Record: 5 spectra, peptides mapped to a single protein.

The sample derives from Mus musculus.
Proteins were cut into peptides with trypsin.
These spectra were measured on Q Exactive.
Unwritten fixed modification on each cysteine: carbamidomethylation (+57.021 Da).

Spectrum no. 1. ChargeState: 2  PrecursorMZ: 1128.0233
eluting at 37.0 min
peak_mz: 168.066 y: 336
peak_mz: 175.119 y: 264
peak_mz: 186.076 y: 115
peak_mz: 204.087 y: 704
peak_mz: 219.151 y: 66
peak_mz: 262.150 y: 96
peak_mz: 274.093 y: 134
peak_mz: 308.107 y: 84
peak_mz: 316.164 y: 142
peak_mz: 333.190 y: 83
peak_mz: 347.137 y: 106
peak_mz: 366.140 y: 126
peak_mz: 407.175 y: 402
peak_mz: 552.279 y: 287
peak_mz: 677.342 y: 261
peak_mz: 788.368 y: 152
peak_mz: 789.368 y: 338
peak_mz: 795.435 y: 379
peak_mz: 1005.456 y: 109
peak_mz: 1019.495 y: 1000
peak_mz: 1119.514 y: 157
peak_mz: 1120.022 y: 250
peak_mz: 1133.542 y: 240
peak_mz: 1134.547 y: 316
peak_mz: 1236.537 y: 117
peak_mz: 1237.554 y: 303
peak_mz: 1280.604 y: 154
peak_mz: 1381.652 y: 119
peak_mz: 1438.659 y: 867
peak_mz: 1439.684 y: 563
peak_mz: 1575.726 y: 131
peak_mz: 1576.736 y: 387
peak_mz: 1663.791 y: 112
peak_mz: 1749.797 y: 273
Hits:
- VFCVSSHGTFNPSSAACLASR (99%)
Assignments: {"175.119": "y1", "219.151": "a2", "262.150": "y2", "308.107": "FC internal", "316.164": "y3-NH3", "333.190": "y3", "347.137": "CVS internal", "407.175": "b3", "677.342": "y6", "788.368": "y15++", "1019.495": "y10", "1119.514": "precursor-NH3++", "1120.022": "precursor-NH3++ isotope", "1133.542": "y11", "1134.547": "y11 isotope", "1236.537": "b11", "1280.604": "y12", "1381.652": "y13", "1438.659": "y14", "1575.726": "y15", "1749.797": "y17"}

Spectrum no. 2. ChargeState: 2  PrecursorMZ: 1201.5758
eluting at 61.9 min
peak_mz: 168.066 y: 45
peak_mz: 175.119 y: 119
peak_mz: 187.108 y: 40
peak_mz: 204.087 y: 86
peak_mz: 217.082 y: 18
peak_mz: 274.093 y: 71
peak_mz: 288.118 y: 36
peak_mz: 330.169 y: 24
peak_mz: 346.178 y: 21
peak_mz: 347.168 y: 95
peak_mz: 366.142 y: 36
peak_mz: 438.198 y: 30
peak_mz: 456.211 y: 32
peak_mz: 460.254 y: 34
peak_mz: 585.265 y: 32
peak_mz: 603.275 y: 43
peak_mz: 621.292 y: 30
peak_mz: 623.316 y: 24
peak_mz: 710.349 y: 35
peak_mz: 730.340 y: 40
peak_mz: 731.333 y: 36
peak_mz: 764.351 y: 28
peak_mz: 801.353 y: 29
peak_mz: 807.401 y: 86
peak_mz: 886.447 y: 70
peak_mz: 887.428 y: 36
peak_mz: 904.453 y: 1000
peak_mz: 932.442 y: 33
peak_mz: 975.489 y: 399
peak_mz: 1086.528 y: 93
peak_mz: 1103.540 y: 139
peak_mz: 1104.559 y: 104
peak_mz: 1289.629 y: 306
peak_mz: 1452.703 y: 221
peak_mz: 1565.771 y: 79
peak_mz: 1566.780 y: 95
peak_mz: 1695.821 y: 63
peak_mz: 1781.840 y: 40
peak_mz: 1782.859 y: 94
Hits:
- SVADTFSELYWQAPPSYLGDR (99%)
Assignments: {"175.119": "y1", "187.108": "b2", "217.082": "DT internal", "288.118": "ADT internal", "330.169": "SEL internal", "347.168": "y3", "456.211": "b5-H2O", "460.254": "y4", "603.275": "b6-H2O", "621.292": "b6", "623.316": "y5", "710.349": "y6", "807.401": "y7", "886.447": "y8-H2O", "887.428": "y8-NH3", "904.453": "y8", "932.442": "b9-H2O", "975.489": "y9", "1086.528": "y10-NH3", "1103.540": "y10", "1289.629": "y11", "1452.703": "y12", "1565.771": "y13", "1566.780": "y13 isotope", "1781.840": "y15"}

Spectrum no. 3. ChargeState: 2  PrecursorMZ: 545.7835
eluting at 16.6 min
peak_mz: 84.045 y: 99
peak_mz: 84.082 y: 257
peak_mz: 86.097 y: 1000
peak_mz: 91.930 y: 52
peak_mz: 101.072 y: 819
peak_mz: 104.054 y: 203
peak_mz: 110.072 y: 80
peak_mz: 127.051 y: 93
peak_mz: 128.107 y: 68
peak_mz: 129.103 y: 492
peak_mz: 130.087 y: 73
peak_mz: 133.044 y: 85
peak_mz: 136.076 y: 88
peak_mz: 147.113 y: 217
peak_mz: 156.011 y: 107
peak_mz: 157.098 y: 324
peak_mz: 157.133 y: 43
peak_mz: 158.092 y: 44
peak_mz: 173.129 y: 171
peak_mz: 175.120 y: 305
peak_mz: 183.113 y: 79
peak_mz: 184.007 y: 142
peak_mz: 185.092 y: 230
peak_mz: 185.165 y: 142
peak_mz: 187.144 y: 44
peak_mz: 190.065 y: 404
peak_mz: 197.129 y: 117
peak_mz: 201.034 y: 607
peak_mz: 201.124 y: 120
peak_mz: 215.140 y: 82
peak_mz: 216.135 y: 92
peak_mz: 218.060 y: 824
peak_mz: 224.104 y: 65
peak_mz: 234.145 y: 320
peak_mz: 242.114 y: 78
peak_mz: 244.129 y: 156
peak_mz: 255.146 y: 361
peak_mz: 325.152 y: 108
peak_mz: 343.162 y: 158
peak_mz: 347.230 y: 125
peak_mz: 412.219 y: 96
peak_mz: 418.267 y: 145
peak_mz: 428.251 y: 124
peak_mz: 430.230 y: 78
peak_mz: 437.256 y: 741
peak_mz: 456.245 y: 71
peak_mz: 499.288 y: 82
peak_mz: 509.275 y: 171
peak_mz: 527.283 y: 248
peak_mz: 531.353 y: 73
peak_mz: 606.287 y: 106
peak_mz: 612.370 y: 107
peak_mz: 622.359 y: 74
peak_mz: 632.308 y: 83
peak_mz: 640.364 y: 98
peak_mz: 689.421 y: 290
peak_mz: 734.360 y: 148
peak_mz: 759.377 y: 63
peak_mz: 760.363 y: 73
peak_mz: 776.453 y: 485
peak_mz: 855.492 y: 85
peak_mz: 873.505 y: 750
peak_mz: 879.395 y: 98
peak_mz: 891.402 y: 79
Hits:
- GCPSGTLALSK (99%)
Assignments: {"84.082": "imm(K-NH3)", "86.097": "imm(L/I)", "129.103": "y1-H2O", "130.087": "y1-NH3", "133.044": "imm(C(cam))", "147.113": "y1", "157.098": "PS-CO internal", "173.129": "LS-CO internal", "183.113": "LS-H2O internal", "185.092": "PS internal", "187.144": "TL-CO internal", "190.065": "a2", "197.129": "TL-H2O internal", "201.124": "LS internal", "215.140": "TL internal", "216.135": "y2-H2O", "218.060": "b2", "224.104": "PSG-H2O internal", "234.145": "y2", "242.114": "PSG internal", "343.162": "PSGT internal", "347.230": "y3", "418.267": "y4", "428.251": "y9-H2O++", "437.256": "y9++", "456.245": "PSGTL internal", "527.283": "PSGTLA internal", "531.353": "y5", "689.421": "y7", "776.453": "y8", "855.492": "y9-H2O", "873.505": "y9"}

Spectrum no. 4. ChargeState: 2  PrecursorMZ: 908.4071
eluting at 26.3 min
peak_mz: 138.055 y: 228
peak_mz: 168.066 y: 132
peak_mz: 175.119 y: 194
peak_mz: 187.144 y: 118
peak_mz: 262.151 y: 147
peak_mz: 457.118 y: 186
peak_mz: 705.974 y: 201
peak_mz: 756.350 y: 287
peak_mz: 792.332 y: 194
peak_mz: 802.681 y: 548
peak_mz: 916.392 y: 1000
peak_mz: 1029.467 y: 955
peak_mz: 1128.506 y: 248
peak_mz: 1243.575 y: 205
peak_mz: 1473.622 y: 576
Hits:
- ITQDDDVICTTEYSR (99%)
Assignments: {"175.119": "y1", "187.144": "a2", "262.151": "y2", "756.350": "y6", "792.332": "y13-H2O++", "916.392": "y7", "1029.467": "y8", "1243.575": "y10", "1473.622": "y12"}

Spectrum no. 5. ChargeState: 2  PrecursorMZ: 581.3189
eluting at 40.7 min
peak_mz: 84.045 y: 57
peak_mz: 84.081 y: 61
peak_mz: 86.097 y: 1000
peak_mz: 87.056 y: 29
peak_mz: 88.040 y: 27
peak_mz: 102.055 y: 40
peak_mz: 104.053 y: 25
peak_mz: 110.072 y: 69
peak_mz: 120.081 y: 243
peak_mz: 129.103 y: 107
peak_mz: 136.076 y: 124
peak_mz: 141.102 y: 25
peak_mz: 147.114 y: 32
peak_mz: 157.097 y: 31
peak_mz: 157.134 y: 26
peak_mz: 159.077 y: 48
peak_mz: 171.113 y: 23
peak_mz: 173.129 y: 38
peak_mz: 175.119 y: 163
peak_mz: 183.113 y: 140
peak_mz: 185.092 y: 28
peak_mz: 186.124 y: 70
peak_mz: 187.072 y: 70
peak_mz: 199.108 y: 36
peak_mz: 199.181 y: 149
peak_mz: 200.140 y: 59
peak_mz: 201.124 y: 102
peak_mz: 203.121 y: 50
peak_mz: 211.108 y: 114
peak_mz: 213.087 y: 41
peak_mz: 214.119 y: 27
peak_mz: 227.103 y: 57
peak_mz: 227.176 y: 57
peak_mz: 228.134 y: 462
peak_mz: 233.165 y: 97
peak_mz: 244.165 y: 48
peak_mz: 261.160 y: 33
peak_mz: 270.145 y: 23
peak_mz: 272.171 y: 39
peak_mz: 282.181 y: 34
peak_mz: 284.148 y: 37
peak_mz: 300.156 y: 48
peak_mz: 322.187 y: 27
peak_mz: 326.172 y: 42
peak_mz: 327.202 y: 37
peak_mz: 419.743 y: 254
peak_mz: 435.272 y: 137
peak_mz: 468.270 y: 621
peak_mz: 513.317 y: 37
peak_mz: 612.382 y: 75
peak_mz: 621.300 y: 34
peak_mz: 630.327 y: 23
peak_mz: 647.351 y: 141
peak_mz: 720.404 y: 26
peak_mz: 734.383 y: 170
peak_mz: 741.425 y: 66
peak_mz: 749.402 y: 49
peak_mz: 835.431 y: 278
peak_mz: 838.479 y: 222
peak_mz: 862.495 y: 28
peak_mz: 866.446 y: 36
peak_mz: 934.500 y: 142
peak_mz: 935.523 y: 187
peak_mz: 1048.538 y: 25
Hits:
- LNVTSPDLFR (99%)
Assignments: {"86.097": "imm(L/I)", "87.056": "imm(N)", "88.040": "imm(D)", "120.081": "imm(F)", "157.097": "SP-CO internal", "173.129": "VT-CO internal", "175.119": "y1", "183.113": "VT-H2O internal", "185.092": "SP internal", "186.124": "NV-CO internal", "200.140": "a2", "201.124": "VT internal", "211.108": "b2-NH3", "213.087": "PD internal", "214.119": "NV internal", "228.134": "b2", "233.165": "LF-CO internal", "261.160": "LF internal", "322.187": "y2", "326.172": "PDL internal", "327.202": "b3", "435.272": "y3", "630.327": "y5-NH3", "647.351": "y5", "734.383": "y6", "835.431": "y7", "934.500": "y8", "1048.538": "y9"}
Looks chimeric with: ILPPEVQLPR (2+), giving b2 227.176, y2 272.171, y4 513.317, y5 612.382, y6 741.425, y7 838.479

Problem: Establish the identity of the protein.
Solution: Laminin subunit alpha-5 (Lama5, Q61001).